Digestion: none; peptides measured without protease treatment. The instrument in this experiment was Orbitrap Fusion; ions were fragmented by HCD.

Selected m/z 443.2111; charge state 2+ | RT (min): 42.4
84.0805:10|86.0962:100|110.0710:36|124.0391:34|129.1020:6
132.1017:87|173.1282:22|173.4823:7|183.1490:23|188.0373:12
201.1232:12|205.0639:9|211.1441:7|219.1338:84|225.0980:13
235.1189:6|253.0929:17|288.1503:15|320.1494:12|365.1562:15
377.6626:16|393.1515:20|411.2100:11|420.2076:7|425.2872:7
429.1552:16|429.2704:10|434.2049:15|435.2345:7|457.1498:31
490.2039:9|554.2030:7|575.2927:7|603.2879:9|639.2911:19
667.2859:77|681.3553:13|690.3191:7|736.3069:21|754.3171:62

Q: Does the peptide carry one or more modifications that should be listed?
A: Yes, it is modified: oxidation on M2.

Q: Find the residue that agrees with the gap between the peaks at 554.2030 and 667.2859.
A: The interval measures 113.0829 and matches leucine or isoleucine (L/I), residue mass 113.0841.

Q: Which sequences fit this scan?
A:
1. GM[+15.9949]DHPISL [very high]

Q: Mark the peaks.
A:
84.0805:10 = unknown|86.0962:100 = Imm-L/I|110.0710:36 = Imm-H|124.0391:34 = unknown|129.1020:6 = unknown
132.1017:87 = y1|173.1282:22 = unknown|173.4823:7 = unknown|183.1490:23 = int PI-CO|188.0373:12 = unknown
201.1232:12 = y2-H2O|205.0639:9 = b2|211.1441:7 = int PI|219.1338:84 = y2|225.0980:13 = int DH-CO
235.1189:6 = int HP|253.0929:17 = int DH|288.1503:15 = unknown|320.1494:12 = unknown|365.1562:15 = unknown
377.6626:16 = b7++|393.1515:20 = b4-CH4SO|411.2100:11 = precursor-CH4SO++|420.2076:7 = unknown|425.2872:7 = unknown
429.1552:16 = a4|429.2704:10 = y4|434.2049:15 = precursor-H2O++|435.2345:7 = int HPIS|457.1498:31 = b4
490.2039:9 = b5-CH4SO|554.2030:7 = b5|575.2927:7 = unknown|603.2879:9 = b6-CH4SO|639.2911:19 = a6
667.2859:77 = b6|681.3553:13 = y6|690.3191:7 = b7-CH4SO|736.3069:21 = b7-H2O|754.3171:62 = b7

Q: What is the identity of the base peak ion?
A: The ion at m/z 86.0962 is Imm-L/I, corresponding to the immonium ion of leucine or isoleucine.

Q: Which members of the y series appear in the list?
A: y1, y2, y4 and y6.

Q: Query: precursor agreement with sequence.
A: That is an error of +1.6 ppm, since the calculated m/z is 443.2104.